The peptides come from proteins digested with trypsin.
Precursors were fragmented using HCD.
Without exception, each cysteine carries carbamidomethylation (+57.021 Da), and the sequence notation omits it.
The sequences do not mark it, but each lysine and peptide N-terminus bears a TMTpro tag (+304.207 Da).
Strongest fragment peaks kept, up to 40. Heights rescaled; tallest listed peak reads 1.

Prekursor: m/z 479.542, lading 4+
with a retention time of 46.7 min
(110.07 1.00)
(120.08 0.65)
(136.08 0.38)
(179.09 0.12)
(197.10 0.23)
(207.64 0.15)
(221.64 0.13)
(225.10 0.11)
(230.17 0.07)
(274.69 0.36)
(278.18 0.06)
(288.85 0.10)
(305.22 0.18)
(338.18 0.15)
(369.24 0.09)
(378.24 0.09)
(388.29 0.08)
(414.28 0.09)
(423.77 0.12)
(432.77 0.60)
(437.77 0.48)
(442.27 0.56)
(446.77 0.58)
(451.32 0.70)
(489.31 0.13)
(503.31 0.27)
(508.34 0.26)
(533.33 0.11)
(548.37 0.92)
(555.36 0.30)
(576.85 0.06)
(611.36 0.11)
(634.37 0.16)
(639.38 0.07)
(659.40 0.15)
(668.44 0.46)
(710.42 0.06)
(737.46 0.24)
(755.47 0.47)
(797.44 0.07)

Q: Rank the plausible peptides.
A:
- HIISHLFSQPK, almost certain, 99%

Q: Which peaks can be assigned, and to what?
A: imm H 110.07, imm F 120.08, internal SH-CO 197.10, b1 2+ 221.64, internal SH 225.10, y2 2+ 274.69, b2 2+ 278.18, intact tag 305.22, internal ISH 338.18, b4-H2O 2+ 369.24, b4 2+ 378.24, a1 414.28, b5-H2O 2+ 437.77, b1 442.27, b5 2+ 446.77, y1 451.32, b6 2+ 503.31, y2 548.37, b2 555.36, b7 2+ 576.85, b8-H2O 2+ 611.36, y3-NH3 659.40, b3 668.44, b4-H2O 737.46, b4 755.47

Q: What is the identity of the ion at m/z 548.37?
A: At m/z 548.37 the ion is y2, which denotes the last 2 residues (PK), charge 1+.